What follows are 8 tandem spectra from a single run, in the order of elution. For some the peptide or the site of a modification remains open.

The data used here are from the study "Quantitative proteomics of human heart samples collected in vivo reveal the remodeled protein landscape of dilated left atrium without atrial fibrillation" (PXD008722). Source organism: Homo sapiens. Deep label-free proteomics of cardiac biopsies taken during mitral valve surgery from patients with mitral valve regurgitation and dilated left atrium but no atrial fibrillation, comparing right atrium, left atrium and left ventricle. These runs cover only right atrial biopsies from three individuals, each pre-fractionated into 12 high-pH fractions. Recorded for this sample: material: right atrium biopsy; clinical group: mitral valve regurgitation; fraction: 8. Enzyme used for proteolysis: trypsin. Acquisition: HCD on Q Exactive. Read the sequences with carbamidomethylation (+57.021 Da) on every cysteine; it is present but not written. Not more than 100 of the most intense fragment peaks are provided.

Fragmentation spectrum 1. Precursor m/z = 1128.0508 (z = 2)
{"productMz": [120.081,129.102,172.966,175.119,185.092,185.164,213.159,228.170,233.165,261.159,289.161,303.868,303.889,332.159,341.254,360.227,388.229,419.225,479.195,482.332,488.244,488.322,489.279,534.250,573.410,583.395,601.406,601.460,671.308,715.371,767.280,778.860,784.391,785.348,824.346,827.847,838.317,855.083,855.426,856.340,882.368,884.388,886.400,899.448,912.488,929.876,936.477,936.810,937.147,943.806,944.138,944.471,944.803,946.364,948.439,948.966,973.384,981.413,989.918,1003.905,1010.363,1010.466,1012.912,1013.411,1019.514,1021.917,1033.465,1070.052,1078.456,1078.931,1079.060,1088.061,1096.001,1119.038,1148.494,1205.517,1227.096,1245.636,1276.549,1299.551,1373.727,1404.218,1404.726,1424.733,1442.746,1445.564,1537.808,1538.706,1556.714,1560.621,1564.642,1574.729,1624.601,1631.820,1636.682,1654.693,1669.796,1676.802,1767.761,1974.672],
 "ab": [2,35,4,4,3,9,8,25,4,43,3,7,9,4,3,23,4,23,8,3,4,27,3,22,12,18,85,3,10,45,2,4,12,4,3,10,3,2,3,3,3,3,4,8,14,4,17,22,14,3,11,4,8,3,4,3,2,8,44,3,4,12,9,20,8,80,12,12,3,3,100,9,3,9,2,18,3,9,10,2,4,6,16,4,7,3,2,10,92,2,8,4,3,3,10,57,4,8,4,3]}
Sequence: FLVKIPEESSDKS(ph)PETVNR
Certainty: 99%
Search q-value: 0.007
Source protein: Muscular LMNA-interacting protein (MLIP, Q5VWP3)
Protein positions: 66-84
Annotated peaks: imm. F at 120.081; y_1 at 175.119; LV-CO internal at 185.164; LV internal at 213.159; VK internal at 228.170; a_2 at 233.165; b_2 at 261.159; y_2 at 289.161; LVK internal at 341.254; b_3 at 360.227; y_3 at 388.229; b_4 at 488.322; y_4 at 489.279; a_5 at 573.410; b_5-H2O at 583.395; b_5 at 601.406; y_6 at 715.371; y_14-H3PO4^2 at 778.860; y_7-H3PO4 at 784.391; y_14^2 at 827.847; y_7 at 882.368; y_15^2 at 884.388; y_16-H3PO4^2 at 899.448; y_8-H3PO4 at 912.488; y_16^2 at 948.439; y_8 at 1010.466; p-H3PO4^2 at 1079.060; p-H2O^2 at 1119.038; b_11 at 1245.636; y_11 at 1299.551; b_12 at 1373.727; b_13-H3PO4 at 1442.746; y_14-H3PO4 at 1556.714; y_14-H2O at 1636.682; y_14 at 1654.693; y_15-H3PO4 at 1669.796; y_15 at 1767.761

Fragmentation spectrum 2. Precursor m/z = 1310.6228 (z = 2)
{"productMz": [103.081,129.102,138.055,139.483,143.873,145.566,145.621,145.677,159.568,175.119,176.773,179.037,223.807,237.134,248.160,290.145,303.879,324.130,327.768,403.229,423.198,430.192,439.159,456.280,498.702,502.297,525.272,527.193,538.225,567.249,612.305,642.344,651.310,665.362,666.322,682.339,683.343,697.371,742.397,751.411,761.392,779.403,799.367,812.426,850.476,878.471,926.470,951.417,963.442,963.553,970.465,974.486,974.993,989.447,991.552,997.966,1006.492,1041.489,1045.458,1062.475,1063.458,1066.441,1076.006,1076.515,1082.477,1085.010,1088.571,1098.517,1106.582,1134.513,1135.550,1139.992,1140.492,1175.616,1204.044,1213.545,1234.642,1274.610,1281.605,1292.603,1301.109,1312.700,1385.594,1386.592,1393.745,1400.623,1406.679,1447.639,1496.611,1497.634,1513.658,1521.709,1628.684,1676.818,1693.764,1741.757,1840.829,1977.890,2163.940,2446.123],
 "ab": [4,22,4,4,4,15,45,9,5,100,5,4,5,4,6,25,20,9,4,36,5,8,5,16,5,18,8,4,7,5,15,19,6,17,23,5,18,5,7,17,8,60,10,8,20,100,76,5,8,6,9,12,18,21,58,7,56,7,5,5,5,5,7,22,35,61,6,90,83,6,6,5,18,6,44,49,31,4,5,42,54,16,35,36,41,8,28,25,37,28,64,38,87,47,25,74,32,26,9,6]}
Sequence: LVKDGEHVIDQGDDGDNFYVIDR at M+1
Certainty: 99%
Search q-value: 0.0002
Source protein: cAMP-dependent protein kinase type II-beta regulatory subunit (PRKAR2B, P31323)
Protein positions: 174-196
Annotated peaks: y_1 at 175.119; HV internal at 237.134; y_2 at 290.145; GEH internal at 324.130; y_3 at 403.229; GEHV internal at 423.198; KDGE internal at 430.192; DGEH internal at 439.159; b_4 at 456.280; y_4 at 502.297; b_6 at 642.344; y_5 at 665.362; a_7 at 751.411; b_7-H2O at 761.392; b_7 at 779.403; y_6 at 812.426; a_8 at 850.476; b_8 at 878.471; y_7 at 926.470; a_9 at 963.553; y_17^2 at 989.447; b_9 at 991.552; y_8 at 1041.489; y_18-NH3^2 at 1045.458; y_19^2 at 1082.477; b_10-H2O at 1088.571; y_9 at 1098.517; b_10 at 1106.582; y_20^2 at 1139.992; y_20^2 M+1 at 1140.492; y_21^2 at 1204.044; y_10 at 1213.545; b_11 at 1234.642; p-H2O^2 at 1301.109; y_12 at 1385.594; y_12 M+1 at 1386.592; b_13 at 1406.679; y_13-NH3 at 1496.611; y_13 at 1513.658; b_14 at 1521.709; y_14 at 1628.684; b_16 at 1693.764; y_15 at 1741.757; y_16 at 1840.829; y_17 at 1977.890; y_19 at 2163.940

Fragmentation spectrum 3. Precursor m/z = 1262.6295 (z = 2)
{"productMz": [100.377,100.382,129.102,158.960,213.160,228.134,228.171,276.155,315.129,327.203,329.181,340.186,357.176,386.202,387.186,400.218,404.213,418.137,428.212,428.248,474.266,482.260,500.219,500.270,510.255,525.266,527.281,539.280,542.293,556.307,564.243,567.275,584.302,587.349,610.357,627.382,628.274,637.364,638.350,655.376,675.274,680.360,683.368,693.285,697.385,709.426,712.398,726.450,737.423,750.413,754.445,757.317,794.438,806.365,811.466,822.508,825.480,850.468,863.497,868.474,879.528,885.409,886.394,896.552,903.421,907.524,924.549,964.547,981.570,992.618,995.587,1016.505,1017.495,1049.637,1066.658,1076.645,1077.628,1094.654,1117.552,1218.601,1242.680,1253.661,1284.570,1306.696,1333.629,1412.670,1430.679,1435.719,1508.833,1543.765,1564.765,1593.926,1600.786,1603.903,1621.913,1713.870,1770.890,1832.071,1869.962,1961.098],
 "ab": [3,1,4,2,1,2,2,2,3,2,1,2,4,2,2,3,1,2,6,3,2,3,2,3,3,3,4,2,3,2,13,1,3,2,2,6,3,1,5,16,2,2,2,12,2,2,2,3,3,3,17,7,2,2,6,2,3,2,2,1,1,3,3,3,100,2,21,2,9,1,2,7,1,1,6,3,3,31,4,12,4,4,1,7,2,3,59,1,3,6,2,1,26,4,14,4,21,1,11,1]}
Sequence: LVESAIQSMEEPQM(ox)ALYLQQAK at M+1
Certainty: 85%
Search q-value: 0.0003
Source protein: Tripartite motif-containing protein 54 (TRIM54, Q9BYV2)
Protein positions: 263-284
Annotated peaks: y_1-H2O at 129.102; b_2 at 213.160; y_3-NH3 at 329.181; y_4 at 474.266; b_5-H2O at 482.260; b_5 at 500.270; y_5 at 587.349; y_6 at 750.413; y_7 at 863.497; y_11-CH4SO at 1242.680; y_12 at 1435.719; y_13 at 1564.765

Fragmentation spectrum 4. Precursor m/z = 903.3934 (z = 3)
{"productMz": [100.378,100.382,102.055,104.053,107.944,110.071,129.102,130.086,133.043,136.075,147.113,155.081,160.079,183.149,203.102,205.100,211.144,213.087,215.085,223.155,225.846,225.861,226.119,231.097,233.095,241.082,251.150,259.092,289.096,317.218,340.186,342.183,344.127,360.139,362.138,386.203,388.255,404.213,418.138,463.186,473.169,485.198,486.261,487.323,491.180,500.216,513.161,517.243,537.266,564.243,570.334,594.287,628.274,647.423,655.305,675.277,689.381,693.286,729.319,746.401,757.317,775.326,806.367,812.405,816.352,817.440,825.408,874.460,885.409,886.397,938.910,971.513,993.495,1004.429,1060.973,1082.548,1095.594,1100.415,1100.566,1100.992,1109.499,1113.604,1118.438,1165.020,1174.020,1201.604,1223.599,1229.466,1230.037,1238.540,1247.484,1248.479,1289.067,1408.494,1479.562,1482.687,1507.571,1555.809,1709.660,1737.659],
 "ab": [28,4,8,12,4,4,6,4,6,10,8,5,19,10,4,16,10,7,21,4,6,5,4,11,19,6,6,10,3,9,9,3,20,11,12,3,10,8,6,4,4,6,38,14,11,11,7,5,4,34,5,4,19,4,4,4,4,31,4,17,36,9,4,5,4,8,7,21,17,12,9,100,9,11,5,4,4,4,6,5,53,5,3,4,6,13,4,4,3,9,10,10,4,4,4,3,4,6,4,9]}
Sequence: not identified

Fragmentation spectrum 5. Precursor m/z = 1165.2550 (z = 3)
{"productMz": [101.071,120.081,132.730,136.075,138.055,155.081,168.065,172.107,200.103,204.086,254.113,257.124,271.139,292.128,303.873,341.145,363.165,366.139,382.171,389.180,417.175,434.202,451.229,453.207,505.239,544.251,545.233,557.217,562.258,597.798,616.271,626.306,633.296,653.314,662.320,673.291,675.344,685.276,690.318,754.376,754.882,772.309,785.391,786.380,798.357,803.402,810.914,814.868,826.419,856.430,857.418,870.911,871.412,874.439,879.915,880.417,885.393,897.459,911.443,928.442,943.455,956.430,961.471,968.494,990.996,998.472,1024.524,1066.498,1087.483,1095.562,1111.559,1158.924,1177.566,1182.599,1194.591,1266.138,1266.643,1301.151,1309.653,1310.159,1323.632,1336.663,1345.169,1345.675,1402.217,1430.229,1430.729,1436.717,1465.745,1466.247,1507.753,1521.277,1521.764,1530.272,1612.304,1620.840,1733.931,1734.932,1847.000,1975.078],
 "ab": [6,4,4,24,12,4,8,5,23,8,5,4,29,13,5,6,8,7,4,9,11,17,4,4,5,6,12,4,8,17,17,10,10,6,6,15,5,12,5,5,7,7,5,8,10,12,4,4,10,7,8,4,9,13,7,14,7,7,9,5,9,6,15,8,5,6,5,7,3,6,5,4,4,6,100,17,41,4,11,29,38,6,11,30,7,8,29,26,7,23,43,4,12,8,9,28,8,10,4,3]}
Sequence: QAAYQAGLASPENSEQLIIALEPEAASIYCRK at M+2
Certainty: 95%
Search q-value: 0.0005
Source protein: Heat shock 70 kDa protein 12A (HSPA12A, O43301)
Protein positions: 217-248
Annotated peaks: a_1 at 101.071; imm. Y at 136.075; a_2 at 172.107; b_2 at 200.103; b_3-NH3 at 254.113; QAG internal at 257.124; b_3 at 271.139; YQ internal at 292.128; PEN internal at 341.145; AYQ internal at 363.165; b_4-NH3 at 417.175; b_4 at 434.202; b_5-H2O at 544.251; b_5-NH3 at 545.233; PENSE internal at 557.217; b_5 at 562.258; y_10^2 at 597.798; b_6-NH3 at 616.271; y_4 at 626.306; b_6 at 633.296; y_11-H2O^2 at 653.314; y_11^2 at 662.320; b_7-NH3 at 673.291; PENSEQ internal at 685.276; b_7 at 690.318; y_13^2 at 754.376; y_13^2 M+1 at 754.882; b_8-H2O at 785.391; b_8-NH3 at 786.380; b_8 at 803.402; y_14^2 at 810.914; y_6 at 826.419; b_9-H2O at 856.430; b_9-NH3 at 857.418; b_9 at 874.439; y_7 at 897.459; b_10-H2O at 943.455; b_10 at 961.471; y_8 at 968.494; y_10-NH3 at 1177.566; y_10 at 1194.591; y_22^2 at 1266.138; y_22^2 M+1 at 1266.643; y_23-NH3^2 at 1301.151; y_23^2 at 1309.653; y_23^2 M+1 at 1310.159; y_11 at 1323.632; y_24-NH3^2 at 1336.663; y_24^2 at 1345.169; y_24^2 M+1 at 1345.675; y_26^2 at 1430.229; y_26^2 M+1 at 1430.729; y_12 at 1436.717; y_27^2 at 1465.745; y_27^2 M+1 at 1466.247; y_13 at 1507.753; y_14 at 1620.840; y_15 at 1733.931; y_15 M+1 at 1734.932; y_16 at 1847.000; y_17 at 1975.078

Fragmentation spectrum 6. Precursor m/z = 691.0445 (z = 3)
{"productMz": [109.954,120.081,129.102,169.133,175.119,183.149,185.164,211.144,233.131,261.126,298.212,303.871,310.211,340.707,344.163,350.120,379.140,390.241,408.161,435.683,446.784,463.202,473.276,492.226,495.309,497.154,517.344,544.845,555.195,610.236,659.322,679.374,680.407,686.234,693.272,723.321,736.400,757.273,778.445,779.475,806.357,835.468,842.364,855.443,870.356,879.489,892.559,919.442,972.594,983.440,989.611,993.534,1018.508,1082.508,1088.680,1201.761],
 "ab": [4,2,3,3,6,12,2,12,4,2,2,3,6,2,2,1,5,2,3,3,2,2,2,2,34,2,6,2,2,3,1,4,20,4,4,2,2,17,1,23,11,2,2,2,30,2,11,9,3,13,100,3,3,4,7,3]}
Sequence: M(diox)LMM(ox)MALLVPLVYTIKR
Certainty: 50%
Competing matches: MLM(diox)M(ox)MALLVPLVYTIKR [30%]
Annotated peaks, taking the likeliest candidate: y_1 at 175.119; PL-CO internal at 183.149; PL internal at 211.144; ALL internal at 298.212; LVP internal at 310.211; y_5^2 at 340.707; M(ox)MA internal at 350.120; y_6^2 at 390.241; b_3 at 408.161; y_7^2 at 446.784; M(ox)MAL internal at 463.202; PLVY internal at 473.276; y_8^2 at 495.309; y_4 at 517.344; y_9^2 at 544.845; b_4 at 555.195; y_5 at 680.407; b_5 at 686.234; b_6-CH4SO at 693.272; b_6 at 757.273; y_6 at 779.475; b_7-CH4SO at 806.357; a_7 at 842.364; b_7 at 870.356; y_7 at 892.559; b_8-CH4SO at 919.442; y_8-NH3 at 972.594; b_8 at 983.440; y_8 at 989.611; b_9-CH4SO at 1018.508; b_9 at 1082.508; y_9 at 1088.680; y_10 at 1201.761

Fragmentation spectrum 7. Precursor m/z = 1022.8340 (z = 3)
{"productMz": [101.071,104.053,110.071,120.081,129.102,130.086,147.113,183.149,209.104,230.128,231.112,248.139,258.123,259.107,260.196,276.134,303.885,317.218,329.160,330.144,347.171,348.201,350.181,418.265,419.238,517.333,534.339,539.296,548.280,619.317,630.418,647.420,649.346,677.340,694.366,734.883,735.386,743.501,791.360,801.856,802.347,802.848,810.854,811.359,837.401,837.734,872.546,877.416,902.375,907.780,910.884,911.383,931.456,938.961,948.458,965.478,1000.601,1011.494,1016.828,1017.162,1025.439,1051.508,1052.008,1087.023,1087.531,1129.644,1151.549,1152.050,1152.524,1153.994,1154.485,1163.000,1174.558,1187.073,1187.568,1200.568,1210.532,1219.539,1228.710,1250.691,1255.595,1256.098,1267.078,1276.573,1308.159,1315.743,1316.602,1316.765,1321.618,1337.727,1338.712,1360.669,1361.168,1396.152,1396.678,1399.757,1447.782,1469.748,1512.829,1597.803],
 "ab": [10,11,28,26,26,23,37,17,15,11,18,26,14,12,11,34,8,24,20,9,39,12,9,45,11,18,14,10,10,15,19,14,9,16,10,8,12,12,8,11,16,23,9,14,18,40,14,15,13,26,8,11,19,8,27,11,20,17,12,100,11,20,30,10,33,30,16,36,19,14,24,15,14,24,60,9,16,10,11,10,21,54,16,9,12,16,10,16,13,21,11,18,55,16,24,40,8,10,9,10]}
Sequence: QFAPIHAEAPEFMEMSVEQEILVTGIK with a sodium ion in place of a proton (+21.982 Da); the site is not settled
Certainty: 90%
Source protein: ATP synthase F(1) complex subunit beta, mitochondrial (ATP5F1B, P06576)
Protein positions: 162-188
Annotated peaks: a_1 at 101.071; imm. M at 104.053; imm. H at 110.071; imm. F at 120.081; y_1-H2O at 129.102; y_1-NH3 at 130.086; y_1 at 147.113; HA internal at 209.104; a_2 at 248.139; b_2-H2O at 258.123; b_2-NH3 at 259.107; y_2 at 260.196; b_2 at 276.134; y_3 at 317.218; b_3-H2O at 329.160; b_3-NH3 at 330.144; b_3 at 347.171; PIH internal at 348.201; y_4 at 418.265; APIH internal at 419.238; y_5 at 517.333; b_5-H2O at 539.296; PIHAE internal at 548.280; PIHAEA internal at 619.317; y_6 at 630.418; b_6-NH3 at 677.340; b_6 at 694.366; y_7 at 743.501; b_14-H2O^2 at 801.856; b_14-NH3^2 at 802.347; b_14-NH3^2 M+1 at 802.848; b_14^2 at 810.854; b_14^2 M+1 at 811.359; y_8 at 872.546; b_8-NH3 at 877.416; b_16-H2O^2 at 910.884; b_16-NH3^2 at 911.383; b_9-NH3 at 948.458; b_9 at 965.478; y_9 at 1000.601; p-H2O^3 at 1016.828; p-NH3^3 at 1017.162; b_18-NH3^2 at 1025.439; y_18^2 at 1051.508; y_18^2 M+1 at 1052.008; y_19^2 at 1087.023; y_10 at 1129.644; y_20^2 at 1151.549; y_20^2 M+1 at 1152.050; b_20-NH3^2 at 1153.994; b_20-NH3^2 M+1 at 1154.485; b_11-NH3 at 1174.558; y_21^2 at 1187.073; y_21^2 M+1 at 1187.568; b_21-NH3^2 at 1210.532; y_11 at 1228.710; y_22^2 at 1255.595; y_22^2 M+1 at 1256.098; b_22-NH3^2 at 1267.078; y_12 at 1315.743; b_23-NH3^2 at 1316.602; b_12-NH3 at 1321.618; y_24^2 at 1360.669; y_24^2 M+1 at 1361.168; y_14 at 1597.803

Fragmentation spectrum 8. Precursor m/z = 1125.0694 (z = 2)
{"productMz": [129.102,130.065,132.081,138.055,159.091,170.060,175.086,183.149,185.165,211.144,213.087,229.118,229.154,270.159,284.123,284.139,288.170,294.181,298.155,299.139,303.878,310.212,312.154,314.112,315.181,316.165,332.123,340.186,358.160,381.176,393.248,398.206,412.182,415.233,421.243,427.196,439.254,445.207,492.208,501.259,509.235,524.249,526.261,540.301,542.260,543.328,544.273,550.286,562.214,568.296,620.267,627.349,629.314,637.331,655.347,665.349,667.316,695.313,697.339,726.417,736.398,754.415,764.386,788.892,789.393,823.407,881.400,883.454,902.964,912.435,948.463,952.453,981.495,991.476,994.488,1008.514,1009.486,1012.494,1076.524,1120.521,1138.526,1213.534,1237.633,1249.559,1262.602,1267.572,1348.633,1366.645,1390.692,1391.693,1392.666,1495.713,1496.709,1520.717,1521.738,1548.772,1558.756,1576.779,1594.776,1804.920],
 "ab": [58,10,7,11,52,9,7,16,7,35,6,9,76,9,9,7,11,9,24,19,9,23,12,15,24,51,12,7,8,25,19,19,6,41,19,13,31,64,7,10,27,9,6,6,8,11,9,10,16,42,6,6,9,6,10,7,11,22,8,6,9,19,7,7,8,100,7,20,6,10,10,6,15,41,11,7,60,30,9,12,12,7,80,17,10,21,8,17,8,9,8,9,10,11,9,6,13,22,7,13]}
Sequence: LW(ox)EPLVEEPPADQWKWPI
Certainty: 75%
Annotated peaks: imm. W at 159.091; y_2-H2O at 211.144; y_2 at 229.154; PAD internal at 284.123; a_2 at 288.170; b_2-H2O at 298.155; PLV internal at 310.212; b_2 at 316.165; EPL internal at 340.186; VEE internal at 358.160; PPAD internal at 381.176; PADQ internal at 412.182; y_3 at 415.233; b_3-H2O at 427.196; EPLV internal at 439.254; b_3 at 445.207; WKW internal at 501.259; PPADQ internal at 509.235; b_4-H2O at 524.249; b_4 at 542.260; y_4 at 543.328; PLVEE internal at 568.296; a_5 at 627.349; QWKW internal at 629.314; b_5-H2O at 637.331; b_5 at 655.347; PLVEEP internal at 665.349; PPADQW internal at 695.313; a_6 at 726.417; b_6-H2O at 736.398; b_6 at 754.415; y_13-H2O^2 at 788.892; y_13-H2O^2 M+1 at 789.393; b_7 at 883.454; y_15^2 at 902.964; b_8-H2O at 994.488; b_8 at 1012.494; y_10 at 1237.633; b_12 at 1392.666; y_12 at 1495.713; y_12 M+1 at 1496.709; b_13 at 1520.717; y_13-H2O at 1576.779; y_13 at 1594.776; y_15 at 1804.920